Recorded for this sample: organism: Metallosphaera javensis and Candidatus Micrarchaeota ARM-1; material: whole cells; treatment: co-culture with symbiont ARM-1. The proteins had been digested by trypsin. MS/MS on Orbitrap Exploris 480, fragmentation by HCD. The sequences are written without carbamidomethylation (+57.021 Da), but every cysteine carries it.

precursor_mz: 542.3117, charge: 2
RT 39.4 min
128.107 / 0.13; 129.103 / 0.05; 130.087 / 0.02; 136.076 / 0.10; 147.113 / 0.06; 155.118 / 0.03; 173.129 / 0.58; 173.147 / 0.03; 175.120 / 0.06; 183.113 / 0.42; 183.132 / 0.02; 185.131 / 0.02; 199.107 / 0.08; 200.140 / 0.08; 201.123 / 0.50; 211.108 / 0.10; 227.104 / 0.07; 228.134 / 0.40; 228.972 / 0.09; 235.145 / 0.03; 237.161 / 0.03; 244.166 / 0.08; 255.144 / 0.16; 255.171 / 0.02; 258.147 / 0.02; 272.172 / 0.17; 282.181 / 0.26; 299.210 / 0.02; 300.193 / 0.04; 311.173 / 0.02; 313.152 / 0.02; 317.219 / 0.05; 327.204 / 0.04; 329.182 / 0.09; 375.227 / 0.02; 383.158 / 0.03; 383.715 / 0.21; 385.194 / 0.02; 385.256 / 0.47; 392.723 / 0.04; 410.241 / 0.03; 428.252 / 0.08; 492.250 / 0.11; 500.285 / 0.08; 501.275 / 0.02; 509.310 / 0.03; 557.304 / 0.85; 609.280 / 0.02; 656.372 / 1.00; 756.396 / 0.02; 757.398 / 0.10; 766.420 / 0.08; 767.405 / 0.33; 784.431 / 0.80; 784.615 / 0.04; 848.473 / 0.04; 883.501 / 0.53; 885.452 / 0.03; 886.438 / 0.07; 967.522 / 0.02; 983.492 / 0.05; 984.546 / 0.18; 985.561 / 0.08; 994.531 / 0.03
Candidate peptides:
1) VTVQVGDLPR: confident
PTMs: none
Chemical formula: C47H82N14O15
Share of listed intensity explained: 81%
Bond coverage: 9 of 9
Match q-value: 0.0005
Precursor neutral mass: 1082.609 Da
Order not shown by the fragments: none
Peak identities: y1 +R = 175.120; y2 +P = 272.172; y3 +L = 385.256; y4 +D = 500.285; y5 +G = 557.304; y6 +V = 656.372; y7 +Q = 784.431; y7++ = 392.723; y8 +V = 883.501; y9 +T = 984.546; b2 +VT = 201.123; b3 +V = 300.193; b4 +Q = 428.252; y2-NH3 = 255.144; y7-H2O = 766.420; y7-NH3 = 767.405; y7-H2O++ = 383.715; y9-NH3 = 967.522; b2-H2O = 183.113; b3-H2O = 282.181; b4-H2O = 410.241; b5-H2O = 509.310; a2 = 173.129; int(VQ-CO) = 200.140; int(VQ) = 228.134; int(TVQ-H2O) = 311.173; int(VQV) = 327.204; int(TVQ) = 329.182